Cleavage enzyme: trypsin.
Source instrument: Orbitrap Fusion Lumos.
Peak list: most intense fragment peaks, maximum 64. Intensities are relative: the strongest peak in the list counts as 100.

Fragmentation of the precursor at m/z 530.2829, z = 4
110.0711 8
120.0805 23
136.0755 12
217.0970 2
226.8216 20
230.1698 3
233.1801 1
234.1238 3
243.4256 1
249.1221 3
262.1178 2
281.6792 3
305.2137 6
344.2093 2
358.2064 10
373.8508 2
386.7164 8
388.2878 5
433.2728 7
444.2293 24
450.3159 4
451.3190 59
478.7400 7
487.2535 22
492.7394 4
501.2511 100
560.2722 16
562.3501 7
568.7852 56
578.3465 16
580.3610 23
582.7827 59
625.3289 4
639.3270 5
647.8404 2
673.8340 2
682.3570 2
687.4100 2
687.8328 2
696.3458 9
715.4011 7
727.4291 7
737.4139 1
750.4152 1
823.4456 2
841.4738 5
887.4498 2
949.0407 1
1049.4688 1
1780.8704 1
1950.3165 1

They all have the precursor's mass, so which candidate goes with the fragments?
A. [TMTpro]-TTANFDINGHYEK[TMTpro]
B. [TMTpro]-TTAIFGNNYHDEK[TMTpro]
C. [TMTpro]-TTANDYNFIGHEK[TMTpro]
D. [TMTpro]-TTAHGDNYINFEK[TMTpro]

(D)

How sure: secure
Labelled peaks: y1 451.3190, y2 580.3610, y3 727.4291, y4 841.4738, b3 578.3465, b4 715.4011, b4 2+ 358.2064, b5 2+ 386.7164, b6 887.4498, b6 2+ 444.2293, b7 2+ 501.2511, b8 2+ 582.7827, b9 2+ 639.3270, b10 2+ 696.3458, y2-H2O 562.3501, y2-H2O 2+ 281.6792, b7-NH3 2+ 492.7394, b10-NH3 2+ 687.8328, a4 687.4100, int(NF-CO) 234.1238, int(NF) 262.1178, Imm-H 110.0711, Imm-F 120.0805, Imm-Y 136.0755, tag ion 305.2137